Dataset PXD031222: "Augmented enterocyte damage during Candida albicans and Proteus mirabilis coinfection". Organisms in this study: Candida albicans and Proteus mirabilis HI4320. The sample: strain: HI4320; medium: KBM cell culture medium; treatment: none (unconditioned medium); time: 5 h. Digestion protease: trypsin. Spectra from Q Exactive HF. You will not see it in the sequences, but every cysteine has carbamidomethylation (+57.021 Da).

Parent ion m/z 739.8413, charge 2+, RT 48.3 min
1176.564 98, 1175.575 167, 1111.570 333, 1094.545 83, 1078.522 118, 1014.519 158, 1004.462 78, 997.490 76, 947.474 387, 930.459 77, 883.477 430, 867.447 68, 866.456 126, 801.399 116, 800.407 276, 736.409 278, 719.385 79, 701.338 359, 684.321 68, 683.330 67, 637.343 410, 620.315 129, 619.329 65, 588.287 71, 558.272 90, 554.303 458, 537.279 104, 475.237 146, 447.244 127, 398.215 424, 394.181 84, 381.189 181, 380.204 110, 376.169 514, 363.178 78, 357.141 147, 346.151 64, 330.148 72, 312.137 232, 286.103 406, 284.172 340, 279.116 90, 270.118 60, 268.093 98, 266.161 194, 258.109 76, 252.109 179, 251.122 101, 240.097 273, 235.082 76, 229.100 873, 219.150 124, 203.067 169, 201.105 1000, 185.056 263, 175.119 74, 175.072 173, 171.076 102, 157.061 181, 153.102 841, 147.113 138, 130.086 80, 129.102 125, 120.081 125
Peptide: DSTPMFVM(+15.99)GVNHK, probability 99%
Modifications: oxidation on M8 | Molecular formula: C63H99N17O20S2 | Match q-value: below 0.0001 | Precursor neutral mass: 1477.668 Da | Order taken from the database: D1-S2, G9-V10
Peaks accounted for:
- internal-PMF, 376.169
- y5+, 554.303
- y8-CH4SO+, 883.477
- y3+, 398.215
- y6-CH4SO+, 637.343
- b3-H2O+, 286.103
- y8+, 947.474
- y6+, 701.338
- y2+, 284.172
- y10-CH4SO+, 1111.570
- y7-CH4SO+, 736.409
- y7+, 800.407
- b2-H2O+, 185.056
- internal-TPM-H2O, 312.137
- y2-H2O+, 266.161
- y3-NH3+, 381.189
- a2+, 175.072
- b2+, 203.067
- y10+, 1175.575
- y9-CH4SO+, 1014.519
- internal-PMFV, 475.237
- y1+, 147.113
- imm F, 120.081
- y1-H2O+, 129.102
- y9+, 1078.522
- y3-H2O+, 380.204
- y5-NH3+, 537.279
- internal-FVM(+15.99), 394.181
- y1-NH3+, 130.086
- y8-NH3+, 930.459
- internal-TPM, 330.148
- y10++, 588.287
- y6-NH3+, 684.321